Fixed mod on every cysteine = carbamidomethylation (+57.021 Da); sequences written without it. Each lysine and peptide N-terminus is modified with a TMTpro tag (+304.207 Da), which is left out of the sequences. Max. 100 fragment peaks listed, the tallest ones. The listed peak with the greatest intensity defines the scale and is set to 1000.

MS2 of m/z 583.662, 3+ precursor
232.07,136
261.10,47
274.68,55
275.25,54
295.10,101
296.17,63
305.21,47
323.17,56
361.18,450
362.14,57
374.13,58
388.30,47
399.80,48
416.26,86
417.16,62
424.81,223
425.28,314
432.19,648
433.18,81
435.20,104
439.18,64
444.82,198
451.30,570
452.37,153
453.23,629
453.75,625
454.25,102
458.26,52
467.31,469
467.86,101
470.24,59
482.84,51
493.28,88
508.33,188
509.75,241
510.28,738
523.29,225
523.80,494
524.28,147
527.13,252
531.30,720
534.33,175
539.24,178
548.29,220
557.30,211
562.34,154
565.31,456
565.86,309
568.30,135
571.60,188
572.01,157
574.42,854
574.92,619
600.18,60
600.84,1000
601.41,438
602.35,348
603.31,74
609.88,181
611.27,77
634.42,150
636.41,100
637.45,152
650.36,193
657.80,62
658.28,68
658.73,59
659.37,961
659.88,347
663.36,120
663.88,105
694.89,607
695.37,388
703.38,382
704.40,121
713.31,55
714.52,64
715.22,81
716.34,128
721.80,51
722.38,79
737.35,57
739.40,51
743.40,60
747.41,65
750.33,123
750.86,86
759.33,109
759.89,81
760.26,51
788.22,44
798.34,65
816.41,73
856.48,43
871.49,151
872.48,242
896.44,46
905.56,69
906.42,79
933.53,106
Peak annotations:
ion	m/z
y3 +GER	361.18
y4 +A	432.19
y7 +TIG	703.38
y8 +L	816.41
b6	933.53
b7++ +L	523.80
b8++ +T	574.42
b10++ +IG	659.37
b11++ +A	694.89
b8-H2O++	565.31
y3 isotope	362.14
y4 isotope	433.18
y7 isotope	704.40
Peptide: LEIDGTLTIGAGER
Match confidence: 0.90
Lower-ranked matches: SELLDALTAVAEGR (prob. 0.05)
The evidence is split between these peptides.
Modifications: only the fixed ones
Formula: C69[13C]7H130N18[15N]2O26
Intensity explained: 26%
Backbone bonds with an ion: 5 of 13
Protein match: Transcriptional regulator, GntR family domain / Aspartate aminotransferase (KY5_3799, A0A291QBF6)
Residues: 376-389
Neutral mass: 1747.964 Da
Stretches of unproven order: L1-T6, I9-G10, G12-R14

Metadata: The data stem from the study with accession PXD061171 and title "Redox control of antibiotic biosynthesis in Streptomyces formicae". In terms of species, the sample is from Streptomyces formicae. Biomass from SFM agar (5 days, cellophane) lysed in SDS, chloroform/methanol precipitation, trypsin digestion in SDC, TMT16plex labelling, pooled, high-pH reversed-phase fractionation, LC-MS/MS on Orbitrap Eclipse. The sample: material: whole-cell biomass; medium: SFM agar; time: 5 days growth. Protease: trypsin. The peptide ions were fragmented by CID; the mass spectrometer was Orbitrap Eclipse. Fragment m/z values are accurate only to about 0.5.